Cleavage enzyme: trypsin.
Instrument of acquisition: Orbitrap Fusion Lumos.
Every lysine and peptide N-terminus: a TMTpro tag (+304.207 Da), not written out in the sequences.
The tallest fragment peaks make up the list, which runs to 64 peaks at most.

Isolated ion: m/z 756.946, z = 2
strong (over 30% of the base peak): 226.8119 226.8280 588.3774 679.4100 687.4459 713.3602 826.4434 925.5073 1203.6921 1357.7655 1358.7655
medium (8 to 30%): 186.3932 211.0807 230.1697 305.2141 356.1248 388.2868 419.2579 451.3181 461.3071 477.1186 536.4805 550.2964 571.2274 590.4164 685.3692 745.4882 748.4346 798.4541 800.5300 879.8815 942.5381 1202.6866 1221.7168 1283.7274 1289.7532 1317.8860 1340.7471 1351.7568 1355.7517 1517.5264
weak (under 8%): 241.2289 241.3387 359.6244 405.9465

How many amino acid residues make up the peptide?
It contains 7 residues.

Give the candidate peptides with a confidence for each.
NMYIVKH
Assignment confidence: 0.99

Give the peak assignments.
[(305.2141, "whole tag"), (419.2579, "b1"), (550.2964, "b2"), (588.3774, "y2"), (679.4100, "b6++"), (685.3692, "a3"), (687.4459, "y3"), (713.3602, "b3"), (748.4346, "precursor-NH3++"), (798.4541, "a4"), (800.5300, "y4"), (826.4434, "b4"), (925.5073, "b5")]

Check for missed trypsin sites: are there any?
Number missed: 1, directly after K6.

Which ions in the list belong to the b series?
b1, b2, b3, b4, b5 and b6.